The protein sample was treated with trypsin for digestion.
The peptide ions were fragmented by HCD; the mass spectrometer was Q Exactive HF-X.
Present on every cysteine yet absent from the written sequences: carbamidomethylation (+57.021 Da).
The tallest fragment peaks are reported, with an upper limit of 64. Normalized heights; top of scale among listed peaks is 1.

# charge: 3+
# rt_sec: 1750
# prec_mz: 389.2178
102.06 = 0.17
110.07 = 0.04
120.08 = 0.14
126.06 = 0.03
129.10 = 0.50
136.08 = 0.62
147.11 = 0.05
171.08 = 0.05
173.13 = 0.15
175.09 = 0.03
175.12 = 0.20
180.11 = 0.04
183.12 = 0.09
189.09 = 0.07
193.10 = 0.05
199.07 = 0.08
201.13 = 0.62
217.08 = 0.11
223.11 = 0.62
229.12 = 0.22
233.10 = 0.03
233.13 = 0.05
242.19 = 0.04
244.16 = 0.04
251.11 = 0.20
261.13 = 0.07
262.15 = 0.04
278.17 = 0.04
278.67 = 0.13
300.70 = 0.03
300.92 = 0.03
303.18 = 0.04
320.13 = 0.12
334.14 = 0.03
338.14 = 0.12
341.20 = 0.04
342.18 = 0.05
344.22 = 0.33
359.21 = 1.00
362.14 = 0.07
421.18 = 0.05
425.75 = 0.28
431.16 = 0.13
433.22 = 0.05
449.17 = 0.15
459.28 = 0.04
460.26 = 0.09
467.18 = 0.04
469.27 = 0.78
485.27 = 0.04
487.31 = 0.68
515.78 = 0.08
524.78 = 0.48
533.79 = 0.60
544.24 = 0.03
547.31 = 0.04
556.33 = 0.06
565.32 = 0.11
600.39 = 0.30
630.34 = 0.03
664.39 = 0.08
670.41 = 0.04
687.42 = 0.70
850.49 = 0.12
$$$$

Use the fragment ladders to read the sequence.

The 3+ precursor at m/z 389.2178 corresponds to a neutral mass of 1164.632 Da.

From the C-terminus, the y series, with water plus one proton (19.018) as its origin:
y1 175.12: +156.10 = R
y2 262.15: +87.03 = S
y3 359.21: +97.06 = P
y4 487.31: +128.10 = K
y5 600.39: +113.08 = L/I
y6 687.42: +87.03 = S
y7 850.49: +163.07 = Y
Between the last y ion and the whole peptide (MH+): 315.15 = residues not identified by this step

Sequence with mass gaps: {315.15}YSLKPSR. Mass does not tell L from I, so L stands for either.

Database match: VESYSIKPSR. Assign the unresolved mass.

The gap of 315.15 is VES, calculated 315.143.
Whole peptide: calculated 1164.614 Da, measured 1164.632.

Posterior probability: 0.99
Fragment ions: 359.21 y3, 469.27 y8²⁺, 687.42 y6, 487.31 y4, 136.08 imm. Y, 201.13 a2, 223.11 SY-CO internal, 533.79 y9²⁺, 524.78 y9-H2O²⁺, 344.22 y6²⁺, 600.39 y5, 425.75 y7²⁺, 229.12 b2, 175.12 y1, 251.11 SY internal, 102.06 imm. E, 320.13 SYS-H2O internal, 338.14 SYS internal, 850.49 y7, 217.08 ES internal, 460.26 y8-H2O²⁺, 199.07 ES-H2O internal, 189.09 ES-CO internal, 342.18 y3-NH3, 244.16 y4²⁺, 467.18 ESYS internal, 242.19 IK internal, 180.11 y3²⁺, 262.15 y2, 341.20 y3-H2O, 300.70 y5²⁺, 233.10 SY-H2O internal